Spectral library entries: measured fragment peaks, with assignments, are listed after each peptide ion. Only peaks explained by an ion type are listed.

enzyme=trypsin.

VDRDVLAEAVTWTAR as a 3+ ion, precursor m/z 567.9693
(102.055,17.4) (immonium E)
(158.091,9.6) (y1-NH3)
(159.091,25.7) (immonium W)
(175.118,43.7) (y1)
(177.101,7.8) (b3-H2O^2)
(347.202,22.2) (y3)
(486.229,6.8) (b4)
(533.280,45.8) (y4)
(585.297,17.1) (b5)
(634.328,100.0) (y5)
(698.381,28.5) (b6)
(733.396,35.7) (y6)
(769.418,30.8) (b7)
(804.434,29.5) (y7)
(898.458,55.0) (b8)
(933.475,9.6) (y8)
(941.503,12.7) (a9)
(969.495,43.7) (b9)
(1004.507,7.0) (y9)
Assignment confidence: confident, 99%